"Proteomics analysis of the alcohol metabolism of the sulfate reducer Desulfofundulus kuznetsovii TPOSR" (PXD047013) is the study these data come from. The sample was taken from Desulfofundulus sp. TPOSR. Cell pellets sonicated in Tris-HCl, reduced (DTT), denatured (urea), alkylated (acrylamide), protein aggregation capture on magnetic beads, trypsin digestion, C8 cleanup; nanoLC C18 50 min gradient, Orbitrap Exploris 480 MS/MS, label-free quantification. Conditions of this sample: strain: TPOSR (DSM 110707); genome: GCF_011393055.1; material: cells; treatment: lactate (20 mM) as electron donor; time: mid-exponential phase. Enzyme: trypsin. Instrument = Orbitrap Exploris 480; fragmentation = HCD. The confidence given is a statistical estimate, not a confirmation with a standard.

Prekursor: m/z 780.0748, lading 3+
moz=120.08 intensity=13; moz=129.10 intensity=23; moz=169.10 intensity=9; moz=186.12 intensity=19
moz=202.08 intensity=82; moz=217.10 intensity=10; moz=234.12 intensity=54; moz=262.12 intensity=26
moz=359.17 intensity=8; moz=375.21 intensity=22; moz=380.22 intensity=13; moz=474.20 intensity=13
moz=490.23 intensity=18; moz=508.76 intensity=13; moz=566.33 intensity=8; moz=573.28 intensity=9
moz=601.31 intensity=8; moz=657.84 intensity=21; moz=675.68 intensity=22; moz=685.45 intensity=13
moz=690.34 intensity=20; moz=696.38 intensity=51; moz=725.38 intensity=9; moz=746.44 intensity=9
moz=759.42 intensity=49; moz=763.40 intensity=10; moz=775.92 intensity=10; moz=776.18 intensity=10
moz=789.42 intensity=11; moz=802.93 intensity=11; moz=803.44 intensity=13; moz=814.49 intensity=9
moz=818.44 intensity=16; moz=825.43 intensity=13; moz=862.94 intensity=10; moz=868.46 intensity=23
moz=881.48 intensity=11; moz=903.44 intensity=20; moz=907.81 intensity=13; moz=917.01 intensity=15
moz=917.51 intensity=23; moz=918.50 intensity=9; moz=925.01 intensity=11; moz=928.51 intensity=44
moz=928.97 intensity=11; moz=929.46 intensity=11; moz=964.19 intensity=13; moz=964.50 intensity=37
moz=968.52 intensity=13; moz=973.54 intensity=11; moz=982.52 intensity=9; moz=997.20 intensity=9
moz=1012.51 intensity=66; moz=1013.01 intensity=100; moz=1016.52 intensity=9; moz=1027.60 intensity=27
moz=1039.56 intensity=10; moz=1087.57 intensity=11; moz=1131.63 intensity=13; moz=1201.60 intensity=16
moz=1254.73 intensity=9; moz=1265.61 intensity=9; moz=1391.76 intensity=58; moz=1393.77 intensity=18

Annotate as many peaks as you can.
{"690.34": "y6", "818.44": "y7 +K", "917.51": "y8 +V", "1131.63": "y10 +TI", "566.33": "y10(2+)", "1391.76": "y12 +PY", "696.38": "y12(2+)", "802.93": "y14(2+) +NV", "868.46": "y15(2+) +M", "925.01": "y16(2+) +I", "982.52": "y17(2+) +D", "262.12": "b2 +NF", "375.21": "b3 +L", "490.23": "b4 +D", "929.46": "b8-H2O", "234.12": "a2", "359.17": "int. IMN", "474.20": "int. DIMN", "120.08": "immonium F"}

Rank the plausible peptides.
1) NFLDIMNVPYTIVKGDLETR | highly likely

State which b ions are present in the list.
b2, b3 and b4.